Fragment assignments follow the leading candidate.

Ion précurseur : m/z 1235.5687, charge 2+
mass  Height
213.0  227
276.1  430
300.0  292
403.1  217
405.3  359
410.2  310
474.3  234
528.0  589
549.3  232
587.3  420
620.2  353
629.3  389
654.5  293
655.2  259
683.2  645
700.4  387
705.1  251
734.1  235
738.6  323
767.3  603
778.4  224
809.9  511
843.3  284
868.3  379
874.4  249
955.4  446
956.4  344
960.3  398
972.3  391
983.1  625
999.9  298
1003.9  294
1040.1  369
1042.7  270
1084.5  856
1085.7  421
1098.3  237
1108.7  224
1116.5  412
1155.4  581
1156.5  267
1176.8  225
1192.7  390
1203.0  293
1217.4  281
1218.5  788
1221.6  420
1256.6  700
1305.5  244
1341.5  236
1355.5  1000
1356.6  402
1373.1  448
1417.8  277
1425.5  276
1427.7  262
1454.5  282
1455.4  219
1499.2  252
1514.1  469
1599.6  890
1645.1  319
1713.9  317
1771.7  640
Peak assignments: 276.1 y2 +TR, 405.3 y3 +E, 620.2 y5 +SQ, 767.3 y6 +F, 868.3 y7 +T, 955.4 y8 +S, 1084.5 y9 +E, 1155.4 y10 +A, 1256.6 y11 +T, 1355.5 y12 +V, 1454.5 y13 +V, 1713.9 y16 +DSG, 999.9 y19(2+) +NIG, 587.3 b6, 700.4 b7 +I, 683.2 b7-17, 956.4 y8 13C, 1085.7 y9 13C, 1156.5 y10 13C, 1356.6 y12 13C, 1455.4 y13 13C
Putative IDs:
1) AADSQNIGDSGVVTAESTFSQETR [99%]
Modified residues: none; Formula: C100H160N30O43; Cleavages seen: 15 of 23; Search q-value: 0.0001; Observed mass: 2469.123 Da; Order taken from the database: A1-Q5, D9-G11, S20-Q21, T23-R24

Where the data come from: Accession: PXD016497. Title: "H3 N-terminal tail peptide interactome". Biological source: Xenopus laevis. Conditions of this sample: material: egg extract; extract: biotinylated H3.3 N-terminal tail peptide pull-down, streptavidin beads. Proteins were subjected to digestion with trypsin. The spectra come from Orbitrap Fusion, and fragmentation was by HCD. Expect fragment mass errors of up to 0.5 m/z.